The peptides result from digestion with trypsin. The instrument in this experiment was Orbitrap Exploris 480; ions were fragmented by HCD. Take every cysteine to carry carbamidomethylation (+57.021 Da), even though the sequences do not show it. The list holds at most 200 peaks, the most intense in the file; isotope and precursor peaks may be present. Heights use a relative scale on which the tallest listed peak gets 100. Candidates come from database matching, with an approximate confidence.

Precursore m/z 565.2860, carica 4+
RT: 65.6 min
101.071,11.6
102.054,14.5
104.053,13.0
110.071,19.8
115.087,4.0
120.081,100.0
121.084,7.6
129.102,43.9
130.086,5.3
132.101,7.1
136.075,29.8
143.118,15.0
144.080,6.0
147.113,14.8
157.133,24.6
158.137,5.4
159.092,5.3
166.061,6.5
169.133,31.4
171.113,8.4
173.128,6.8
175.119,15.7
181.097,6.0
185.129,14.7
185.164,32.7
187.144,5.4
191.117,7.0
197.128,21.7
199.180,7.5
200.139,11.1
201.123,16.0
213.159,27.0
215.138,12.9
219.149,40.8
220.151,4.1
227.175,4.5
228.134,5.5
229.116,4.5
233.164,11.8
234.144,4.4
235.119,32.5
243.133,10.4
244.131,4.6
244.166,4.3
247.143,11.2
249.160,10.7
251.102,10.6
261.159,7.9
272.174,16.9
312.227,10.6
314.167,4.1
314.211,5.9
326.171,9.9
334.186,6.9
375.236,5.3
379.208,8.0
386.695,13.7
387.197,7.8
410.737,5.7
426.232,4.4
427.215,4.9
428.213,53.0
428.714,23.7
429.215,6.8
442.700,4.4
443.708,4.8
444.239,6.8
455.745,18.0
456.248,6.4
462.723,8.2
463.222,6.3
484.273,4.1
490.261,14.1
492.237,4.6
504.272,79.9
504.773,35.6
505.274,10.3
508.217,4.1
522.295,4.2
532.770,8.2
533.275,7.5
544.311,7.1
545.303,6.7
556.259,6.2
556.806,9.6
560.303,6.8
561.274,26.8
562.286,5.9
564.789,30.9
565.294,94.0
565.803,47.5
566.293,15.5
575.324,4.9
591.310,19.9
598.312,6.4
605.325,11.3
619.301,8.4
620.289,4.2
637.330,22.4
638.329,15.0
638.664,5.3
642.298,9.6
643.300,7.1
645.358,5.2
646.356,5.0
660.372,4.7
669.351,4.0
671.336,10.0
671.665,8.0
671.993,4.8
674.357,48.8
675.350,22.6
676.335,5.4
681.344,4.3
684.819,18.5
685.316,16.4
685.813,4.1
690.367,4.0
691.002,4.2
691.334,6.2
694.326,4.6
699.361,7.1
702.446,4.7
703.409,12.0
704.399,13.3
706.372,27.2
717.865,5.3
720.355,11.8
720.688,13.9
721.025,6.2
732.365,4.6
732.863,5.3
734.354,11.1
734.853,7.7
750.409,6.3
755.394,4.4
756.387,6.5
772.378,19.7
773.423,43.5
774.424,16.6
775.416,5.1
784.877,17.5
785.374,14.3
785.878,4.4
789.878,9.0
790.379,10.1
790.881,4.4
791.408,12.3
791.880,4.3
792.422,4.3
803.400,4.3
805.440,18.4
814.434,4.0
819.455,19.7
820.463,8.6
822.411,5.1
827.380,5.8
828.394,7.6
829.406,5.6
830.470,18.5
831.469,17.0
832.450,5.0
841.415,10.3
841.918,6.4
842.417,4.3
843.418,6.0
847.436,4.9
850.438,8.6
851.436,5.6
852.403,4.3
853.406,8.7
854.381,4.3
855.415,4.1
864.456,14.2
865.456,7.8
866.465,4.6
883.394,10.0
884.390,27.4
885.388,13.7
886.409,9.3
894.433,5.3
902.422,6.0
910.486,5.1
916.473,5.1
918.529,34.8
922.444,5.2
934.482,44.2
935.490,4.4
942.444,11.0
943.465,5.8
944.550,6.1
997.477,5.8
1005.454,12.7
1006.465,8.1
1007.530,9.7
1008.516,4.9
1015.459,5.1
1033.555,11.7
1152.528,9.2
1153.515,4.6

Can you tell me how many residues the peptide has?
A total of 21 residues.

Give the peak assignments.
y1 = 175.119; y6 = 561.274; y7 = 674.357; y8 = 773.423; y9 = 910.486; y9++ = 455.745; y10 = 1007.530; y10++ = 504.272; y12++ = 619.301; y13++ = 684.819; y14++ = 734.354; y15++ = 784.877; y16++ = 841.415; y19+++ = 671.336; y20+++ = 720.355; b2 = 247.143; a2 = 219.149; int PHV = 334.186; imm M = 104.053; imm H = 110.071; imm F = 120.081; imm F 13C = 121.084; a2 13C = 220.151; y9++ 13C = 456.248; y10++ 13C = 504.773; y10++ 13C2 = 505.274; y19+++ 13C = 671.665; y13++ 13C = 685.316; y13++ 13C2 = 685.813; y20+++ 13C = 720.688; y20+++ 13C2 = 721.025; y14++ 13C = 734.853; y8 13C = 774.424; y15++ 13C = 785.374; y15++ 13C2 = 785.878; y16++ 13C = 841.918; y16++ 13C2 = 842.417

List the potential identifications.
VFSDKLTVMDDPHVIGANGSR (0.99)
Probably mixed in: LVVITGLSGSGK, 2+, precursor 565.84. Ions: y1 = 147.113; b2 = 213.159; b3 = 312.227; y7 = 605.325; y8 = 706.372; y9 = 819.455; y10 = 918.529